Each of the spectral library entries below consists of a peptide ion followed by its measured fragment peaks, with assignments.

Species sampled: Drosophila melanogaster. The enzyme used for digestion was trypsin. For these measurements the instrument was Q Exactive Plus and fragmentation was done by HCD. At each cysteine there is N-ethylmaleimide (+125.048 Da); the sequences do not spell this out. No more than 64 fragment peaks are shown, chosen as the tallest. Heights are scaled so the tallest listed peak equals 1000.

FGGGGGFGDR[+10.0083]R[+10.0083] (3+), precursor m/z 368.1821
* 84.081 -> 17
* 86.097 -> 67
* 87.056 -> 20 (int. GG-CO)
* 90.095 -> 13
* 103.055 -> 15
* 110.072 -> 14
* 115.051 -> 21 (int. GG)
* 120.081 -> 1000 (immonium F)
* 120.095 -> 31
* 127.051 -> 10
* 129.102 -> 15
* 132.081 -> 15
* 136.076 -> 30
* 137.117 -> 12
* 155.127 -> 15
* 172.071 -> 10 (int. GGG)
* 175.119 -> 10
* 176.122 -> 73 (y2++)
* 177.102 -> 77 (a2)
* 185.127 -> 65 (y1)
* 185.165 -> 16
* 189.087 -> 12
* 205.097 -> 64 (b2)
* 229.093 -> 13 (int. GGGG)
* 235.145 -> 17
* 286.115 -> 13
* 333.230 -> 17
* 348.168 -> 11
* 350.236 -> 10
* 351.237 -> 109 (y2)
* 392.702 -> 31 (y7++)
* 405.188 -> 12
* 421.213 -> 52 (y8++)
* 432.206 -> 11
* 440.714 -> 11 (y9-H2O++)
* 444.730 -> 10
* 449.223 -> 31
* 449.724 -> 266 (y9++)
* 460.716 -> 12
* 469.226 -> 26 (y10-H2O++)
* 473.284 -> 25
* 477.734 -> 85
* 478.235 -> 742 (y10++)
* 505.261 -> 42
* 542.816 -> 13
* 587.221 -> 13
* 605.233 -> 19
* 652.328 -> 14
* 709.354 -> 11
* 789.352 -> 17
Confidence: 99%

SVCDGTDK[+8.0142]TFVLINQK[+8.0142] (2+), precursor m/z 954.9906
* 136.076 -> 17
* 137.117 -> 22 (y1-H2O)
* 155.127 -> 27 (y1)
* 159.113 -> 72 (a2)
* 187.108 -> 39 (b2)
* 200.103 -> 13
* 201.069 -> 30
* 243.109 -> 27 (int. NQ)
* 265.175 -> 17 (y2-H2O)
* 266.159 -> 35 (y2-NH3)
* 283.186 -> 42 (y2)
* 294.181 -> 18
* 342.148 -> 21
* 344.091 -> 14 (int. CD)
* 363.176 -> 22
* 377.219 -> 19
* 380.202 -> 51 (y3-NH3)
* 397.229 -> 176 (y3)
* 415.165 -> 15 (b3)
* 425.185 -> 16
* 441.217 -> 51
* 443.196 -> 36
* 493.286 -> 15 (y4-NH3)
* 496.223 -> 60
* 510.313 -> 80 (y4)
* 512.254 -> 21
* 514.234 -> 79
* 597.270 -> 32
* 613.302 -> 29
* 617.185 -> 20
* 623.397 -> 89 (y5)
* 661.269 -> 82
* 690.398 -> 73 (y12++)
* 705.392 -> 18
* 722.465 -> 24 (y6)
* 747.911 -> 22 (y13++)
* 803.287 -> 20 (b7)
* 861.440 -> 22
* 861.939 -> 141 (y14++)
* 869.533 -> 29 (y7)
* 872.434 -> 17
* 890.444 -> 1000
* 922.490 -> 27
* 931.977 -> 14
* 936.430 -> 24
* 939.397 -> 13 (b8)
* 945.489 -> 17
* 945.984 -> 71 (parent-H2O++)
* 946.482 -> 104 (parent-NH3++)
* 970.581 -> 48 (y8)
* 1040.446 -> 26 (b9)
* 1100.477 -> 14
* 1106.692 -> 33 (y9)
* 1163.480 -> 23
* 1187.516 -> 24 (b10)
* 1221.719 -> 29 (y10)
* 1286.583 -> 69 (b11)
* 1379.789 -> 26 (y12)
* 1399.667 -> 57 (b12)
* 1427.682 -> 14
* 1494.807 -> 23 (y13)
* 1512.750 -> 60 (b13)
* 1626.793 -> 22 (b14)
* 1722.877 -> 19 (y14)
Confidence: 99%

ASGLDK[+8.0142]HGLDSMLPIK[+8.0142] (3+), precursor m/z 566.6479
* 120.081 -> 605
* 129.102 -> 236
* 131.082 -> 257 (a2)
* 136.076 -> 218
* 137.104 -> 134
* 137.117 -> 689 (y1-H2O)
* 143.118 -> 145
* 147.113 -> 156
* 151.050 -> 101
* 155.127 -> 259 (y1)
* 159.077 -> 252 (b2)
* 183.149 -> 105
* 185.128 -> 170
* 185.165 -> 104
* 186.124 -> 124
* 187.144 -> 1000
* 198.088 -> 101 (b3-H2O)
* 201.123 -> 95
* 211.144 -> 86
* 213.160 -> 97
* 215.103 -> 285
* 215.139 -> 253
* 225.087 -> 157
* 243.098 -> 246
* 245.095 -> 85
* 275.176 -> 140
* 326.150 -> 109
* 331.198 -> 135 (int. K[+8.0142]HG)
* 365.264 -> 338 (y3)
* 366.223 -> 96
* 409.218 -> 115
* 423.745 -> 91
* 424.245 -> 95
* 513.958 -> 145 (y14+++)
* 542.967 -> 376 (y15+++)
* 544.291 -> 224
* 559.624 -> 105
* 559.810 -> 99 (y10++)
* 627.866 -> 108 (y11++)
* 652.366 -> 98
* 652.867 -> 259
* 653.372 -> 370
* 657.292 -> 100
* 667.339 -> 117 (b13++)
* 685.381 -> 203 (y12++)
* 690.369 -> 108
* 696.424 -> 123 (y6)
* 725.891 -> 134
* 726.400 -> 193
* 726.903 -> 349
* 742.416 -> 103
* 759.440 -> 103
* 769.929 -> 86
* 770.430 -> 515 (y14++)
* 774.410 -> 111
* 800.442 -> 192
* 811.448 -> 184 (y7)
* 813.947 -> 273 (y15++)
* 829.424 -> 97
* 846.483 -> 361
* 847.485 -> 381
* 916.450 -> 732
* 920.461 -> 113
* 981.561 -> 141 (y9)
Confidence: 99%